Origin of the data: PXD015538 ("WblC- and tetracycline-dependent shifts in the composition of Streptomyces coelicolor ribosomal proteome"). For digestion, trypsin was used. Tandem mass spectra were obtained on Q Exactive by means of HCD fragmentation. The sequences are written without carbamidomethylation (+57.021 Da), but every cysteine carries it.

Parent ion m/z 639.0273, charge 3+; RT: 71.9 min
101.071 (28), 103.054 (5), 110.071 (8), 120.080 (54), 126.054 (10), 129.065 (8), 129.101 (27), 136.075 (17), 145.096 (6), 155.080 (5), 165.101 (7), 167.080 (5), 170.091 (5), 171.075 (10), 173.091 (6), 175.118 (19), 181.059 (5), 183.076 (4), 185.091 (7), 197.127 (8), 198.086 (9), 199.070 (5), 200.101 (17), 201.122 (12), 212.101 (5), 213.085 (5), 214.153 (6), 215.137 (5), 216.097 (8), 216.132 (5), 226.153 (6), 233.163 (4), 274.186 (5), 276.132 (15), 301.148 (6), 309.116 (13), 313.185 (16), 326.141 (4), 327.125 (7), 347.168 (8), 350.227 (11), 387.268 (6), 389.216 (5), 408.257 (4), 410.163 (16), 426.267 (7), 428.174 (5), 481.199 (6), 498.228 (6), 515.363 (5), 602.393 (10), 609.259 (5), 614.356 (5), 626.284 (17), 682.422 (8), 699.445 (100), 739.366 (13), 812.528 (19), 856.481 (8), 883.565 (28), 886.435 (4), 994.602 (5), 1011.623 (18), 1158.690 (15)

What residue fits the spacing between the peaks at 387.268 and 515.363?
It works out to 128.095, which fits lysine (K) (residue mass 128.095).

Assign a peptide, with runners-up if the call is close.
{"QSQTAQLFQALPSKLVR": "99%"}

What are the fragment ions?
699.445 [y6], 120.080 [imm F], 883.565 [y8], 101.071 [a1], 175.118 [y1], 812.528 [y7], 1011.623 [y9], 626.284 [b6-H2O], 200.101 [internal AQ], 313.185 [internal AQL], 1158.690 [y10], 276.132 [internal FQ], 739.366 [b7-H2O], 350.227 [y6++], 602.393 [y5], 198.086 [b2-H2O], 216.097 [b2], 347.168 [internal FQA], 682.422 [y6-NH3], 327.125 [b3-NH3], 426.267 [internal LPSK], 185.091 [internal PS], 387.268 [y3], 301.148 [internal QTA], 145.096 [internal TA-CO], 498.228 [b5-H2O], 173.091 [internal TA], 199.070 [b2-NH3], 155.080 [internal TA-H2O], 389.216 [internal QLF], 515.363 [y4], 428.174 [b4-NH3], 994.602 [y9-NH3], 216.132 [internal SK], 167.080 [internal PS-H2O], 274.186 [y2], 326.141 [b3-H2O], 886.435 [b8-H2O]

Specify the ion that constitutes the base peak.
m/z 699.445 is labelled y6, which refers to the last 6 residues (PSKLVR), charge 1+.

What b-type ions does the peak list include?
b2.